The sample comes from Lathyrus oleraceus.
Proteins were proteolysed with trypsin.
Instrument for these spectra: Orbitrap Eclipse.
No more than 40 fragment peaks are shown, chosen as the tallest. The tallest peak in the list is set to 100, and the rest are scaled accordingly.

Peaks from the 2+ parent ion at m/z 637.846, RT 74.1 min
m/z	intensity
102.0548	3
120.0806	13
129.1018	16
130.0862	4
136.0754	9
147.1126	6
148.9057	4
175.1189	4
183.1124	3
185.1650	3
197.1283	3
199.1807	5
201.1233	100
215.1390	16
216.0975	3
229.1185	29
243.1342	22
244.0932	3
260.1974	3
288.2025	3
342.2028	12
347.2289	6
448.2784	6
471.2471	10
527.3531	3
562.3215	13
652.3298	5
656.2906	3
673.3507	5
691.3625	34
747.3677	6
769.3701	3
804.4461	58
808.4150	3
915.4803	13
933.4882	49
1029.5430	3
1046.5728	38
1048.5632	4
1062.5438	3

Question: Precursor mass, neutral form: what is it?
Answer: 1273.677 Da, from (m/z − 1.00728) × 2.

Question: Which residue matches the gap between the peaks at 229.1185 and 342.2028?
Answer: Between the peaks lies a gap of 113.0843, matching leucine or isoleucine (L/I), for which the residue mass is 113.0841.

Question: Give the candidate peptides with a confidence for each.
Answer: DILEIENTSLK
Reliability: 99%

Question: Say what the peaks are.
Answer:
m/z 201.1233: a2
m/z 804.4461: y7
m/z 933.4882: y8
m/z 1046.5728: y9
m/z 691.3625: y6
m/z 229.1185: b2
m/z 243.1342: internal LE
m/z 129.1018: y1-H2O
m/z 215.1390: internal LE-CO
m/z 562.3215: y5
m/z 915.4803: y8-H2O
m/z 342.2028: b3
m/z 471.2471: b4
m/z 448.2784: y4
m/z 347.2289: y3
m/z 147.1126: y1
m/z 673.3507: y6-H2O
m/z 130.0862: y1-NH3
m/z 1029.5430: y9-NH3
m/z 244.0932: internal EN
m/z 216.0975: internal NT
m/z 260.1974: y2
m/z 102.0548: Imm-E

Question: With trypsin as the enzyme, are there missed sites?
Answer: No missed cleavages.

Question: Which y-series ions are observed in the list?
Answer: y1, y2, y3, y4, y5, y6, y7, y8 and y9.

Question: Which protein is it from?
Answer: Phosphotransferase (KIW84_011206, A0A9D4YPW2, Pisum sativum), residues 378 to 388.

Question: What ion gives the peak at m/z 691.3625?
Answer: What appears at m/z 691.3625 is y6, namely the last 6 residues (ENTSLK), charge 1+.